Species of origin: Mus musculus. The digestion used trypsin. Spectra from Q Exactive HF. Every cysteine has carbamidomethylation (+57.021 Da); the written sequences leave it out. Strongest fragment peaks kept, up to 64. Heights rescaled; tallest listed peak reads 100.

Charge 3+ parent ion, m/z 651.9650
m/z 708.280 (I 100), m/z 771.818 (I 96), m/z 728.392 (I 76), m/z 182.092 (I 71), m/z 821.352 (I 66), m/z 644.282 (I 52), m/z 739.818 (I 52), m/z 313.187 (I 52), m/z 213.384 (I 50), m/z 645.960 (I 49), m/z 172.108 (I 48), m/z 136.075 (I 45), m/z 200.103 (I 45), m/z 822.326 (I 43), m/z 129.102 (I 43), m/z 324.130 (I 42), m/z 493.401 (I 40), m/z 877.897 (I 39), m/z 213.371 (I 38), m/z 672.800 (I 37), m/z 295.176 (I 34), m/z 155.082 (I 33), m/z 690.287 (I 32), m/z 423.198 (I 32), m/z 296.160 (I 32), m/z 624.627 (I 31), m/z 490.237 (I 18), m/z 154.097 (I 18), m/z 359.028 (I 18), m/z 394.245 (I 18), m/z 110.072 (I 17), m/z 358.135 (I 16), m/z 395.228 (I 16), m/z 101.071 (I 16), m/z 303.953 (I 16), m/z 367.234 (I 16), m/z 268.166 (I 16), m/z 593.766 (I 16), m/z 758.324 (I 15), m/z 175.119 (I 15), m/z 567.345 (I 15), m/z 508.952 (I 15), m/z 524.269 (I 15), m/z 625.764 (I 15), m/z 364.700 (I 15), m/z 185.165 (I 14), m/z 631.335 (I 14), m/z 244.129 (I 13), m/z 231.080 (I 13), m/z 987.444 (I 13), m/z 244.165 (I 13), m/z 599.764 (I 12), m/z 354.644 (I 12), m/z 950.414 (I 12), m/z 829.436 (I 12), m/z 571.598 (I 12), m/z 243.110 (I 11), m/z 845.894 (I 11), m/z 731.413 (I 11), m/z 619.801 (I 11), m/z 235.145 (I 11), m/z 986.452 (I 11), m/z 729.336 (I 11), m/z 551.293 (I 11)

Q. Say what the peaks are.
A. 101.07 (a1), 136.08 (immonium Y), 172.11 (a2), 175.12 (y1), 182.09 (b2-H2O), 200.10 (b2), 244.13 (internal DK), 295.18 (b3-H2O), 296.16 (b3-NH3), 313.19 (b3), 354.64 (y5++), 394.25 (b4-H2O), 395.23 (b4-NH3), 593.77 (y10-CH4SO++), 625.76 (y10++), 644.28 (y5-CH4SO), 645.96 (p-H2O+++), 690.29 (y11++), 708.28 (y5), 739.82 (y12-CH4SO++), 758.32 (y6-CH4SO), 771.82 (y12++), 821.35 (y13++), 822.33 (y6), 845.89 (y14-CH4SO++), 877.90 (y14++), 950.41 (y7), 986.45 (b9-H2O), 987.44 (b9-NH3)

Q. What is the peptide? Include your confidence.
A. QAIVYEGQDKNPEM[+15.9949]CR
Reliability: confident, 99%

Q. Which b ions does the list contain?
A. b2 and b3.

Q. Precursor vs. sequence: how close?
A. Using the theoretical m/z of 651.9646, one obtains an error of +0.6 ppm.

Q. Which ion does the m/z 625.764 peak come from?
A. That peak, m/z 625.764, is y10++: the last 10 residues (GQDKNPEMCR), charge 2+.